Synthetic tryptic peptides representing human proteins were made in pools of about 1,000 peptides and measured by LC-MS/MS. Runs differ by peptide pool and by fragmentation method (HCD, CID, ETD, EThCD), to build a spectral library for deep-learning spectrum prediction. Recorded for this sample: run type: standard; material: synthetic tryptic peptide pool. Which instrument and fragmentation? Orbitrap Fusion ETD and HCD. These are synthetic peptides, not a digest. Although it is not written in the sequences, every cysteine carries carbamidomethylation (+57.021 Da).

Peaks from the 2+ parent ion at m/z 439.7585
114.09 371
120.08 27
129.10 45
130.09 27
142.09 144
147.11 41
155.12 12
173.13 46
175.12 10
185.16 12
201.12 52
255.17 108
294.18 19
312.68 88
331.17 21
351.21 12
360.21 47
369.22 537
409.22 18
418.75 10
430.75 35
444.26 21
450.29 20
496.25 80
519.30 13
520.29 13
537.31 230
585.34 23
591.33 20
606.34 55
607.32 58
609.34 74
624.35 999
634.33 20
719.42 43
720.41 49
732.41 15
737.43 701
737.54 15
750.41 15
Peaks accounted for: 147.11 y1, 294.18 y2, 450.29 y3, 537.31 y4, 624.35 y5, 312.68 y5²⁺, 737.43 y6, 369.22 y6²⁺, 142.09 b1, 255.17 b2, 585.34 b5, 732.41 b6, 129.10 y1-H2O, 130.09 y1-NH3, 519.30 y4-H2O, 520.29 y4-NH3, 606.34 y5-H2O, 607.32 y5-NH3, 719.42 y6-H2O, 720.41 y6-NH3, 360.21 y6-H2O²⁺, 114.09 a1, 430.75 prec-H2O²⁺, 173.13 internal-LS-CO, 201.12 internal-LS, 331.17 internal-SSR, 444.26 internal-LSSR, 120.08 imm. F
First choice: [+42.0106]-VLSSRFK
Certainty: 70%
Observed mass: 877.502 Da